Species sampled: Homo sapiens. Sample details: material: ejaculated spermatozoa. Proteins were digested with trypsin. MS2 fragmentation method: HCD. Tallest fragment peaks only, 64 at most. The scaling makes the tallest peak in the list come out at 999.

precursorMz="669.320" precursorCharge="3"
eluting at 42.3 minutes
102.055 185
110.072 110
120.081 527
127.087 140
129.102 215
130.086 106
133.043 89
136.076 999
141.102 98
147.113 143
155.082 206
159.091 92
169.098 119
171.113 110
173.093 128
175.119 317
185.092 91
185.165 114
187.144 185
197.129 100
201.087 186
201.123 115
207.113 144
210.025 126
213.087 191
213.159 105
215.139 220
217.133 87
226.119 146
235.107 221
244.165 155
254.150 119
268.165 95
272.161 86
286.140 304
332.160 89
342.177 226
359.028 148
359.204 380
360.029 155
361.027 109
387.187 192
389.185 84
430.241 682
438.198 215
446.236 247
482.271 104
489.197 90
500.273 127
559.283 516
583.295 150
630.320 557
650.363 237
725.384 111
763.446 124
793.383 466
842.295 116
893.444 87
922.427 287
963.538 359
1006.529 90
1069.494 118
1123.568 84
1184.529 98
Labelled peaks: {"102.055": "immonium E", "120.081": "immonium F", "127.087": "internal-GP-CO", "136.076": "immonium Y", "141.102": "internal-PA-CO", "155.082": "internal-GP", "169.098": "internal-PA", "171.113": "internal-GL", "173.093": "internal-AE-CO", "175.119": "y1", "185.092": "internal-PS", "187.144": "a2", "197.129": "b2-H2O", "201.087": "internal-AE", "207.113": "y4-NH3 2+", "213.087": "internal-DP", "215.139": "b2", "226.119": "internal-PAG", "235.107": "internal-YA", "244.165": "a3", "254.150": "b3-H2O", "272.161": "b3", "286.140": "internal-GLD", "342.177": "y3-NH3", "359.204": "y3", "387.187": "internal-TGLD", "430.241": "y4", "438.198": "internal-PAGPN(deam)", "489.197": "internal-PN(deam)FE", "500.273": "b5", "559.283": "y5", "630.320": "y6", "725.384": "b8", "793.383": "y7", "922.427": "y8", "1069.494": "y9", "1184.529": "y10"}
Peptide: ITGLDPAGPN(deam)FEYAEAPSR
Match confidence: high
Other contenders: nothing close
Modifications: deamidation on N10; Calculated monoisotopic mass: 2004.9429 Da; Intensity explained: 72%; Bond coverage: 13 of 18; Protein's organism: Homo sapiens; Precursor neutral mass: 2004.938 Da; Residues the ladder does not order: I1-T2, L4-D5, P6-G8, P17-S18